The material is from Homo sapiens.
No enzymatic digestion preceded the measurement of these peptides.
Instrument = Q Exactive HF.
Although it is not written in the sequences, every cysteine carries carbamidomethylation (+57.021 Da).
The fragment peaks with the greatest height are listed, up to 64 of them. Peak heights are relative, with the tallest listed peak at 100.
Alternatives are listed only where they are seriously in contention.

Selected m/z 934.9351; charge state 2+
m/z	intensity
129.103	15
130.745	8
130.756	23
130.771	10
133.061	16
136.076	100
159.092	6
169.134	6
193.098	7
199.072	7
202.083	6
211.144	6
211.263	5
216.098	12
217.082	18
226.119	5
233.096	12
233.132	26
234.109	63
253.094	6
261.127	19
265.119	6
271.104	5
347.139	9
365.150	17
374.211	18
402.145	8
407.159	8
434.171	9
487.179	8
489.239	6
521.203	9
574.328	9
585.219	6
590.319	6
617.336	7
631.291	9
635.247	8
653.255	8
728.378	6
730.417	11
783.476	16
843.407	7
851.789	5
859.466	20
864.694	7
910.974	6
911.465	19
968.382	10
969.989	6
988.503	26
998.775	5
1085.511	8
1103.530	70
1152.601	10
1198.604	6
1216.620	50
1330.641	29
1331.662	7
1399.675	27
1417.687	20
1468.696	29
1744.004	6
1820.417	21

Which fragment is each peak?
y1 (133.061); int NS (202.083); y2-H2O (216.098); y2-NH3 (217.082); int MT (233.096); a2 (233.132); y2 (234.109); b2 (261.127); y3-H2O (347.139); y3 (365.150); b3 (374.211); int SSMT (407.159); y4-H2O (434.171); b4 (489.239); y5-H2O (521.203); b5 (617.336); y6-H2O (635.247); y6 (653.255); b6 (730.417); b7 (859.466); b8 (988.503); b9-H2O (1085.511); b9 (1103.530); b10-H2O (1198.604); b10 (1216.620); b12-H2O (1399.675); b12 (1417.687)

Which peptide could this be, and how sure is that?
M(+15.99)IIDKLEEDINSSMTN, 99%

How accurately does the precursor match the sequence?
Calc. m/z 934.9344, error +0.7 ppm.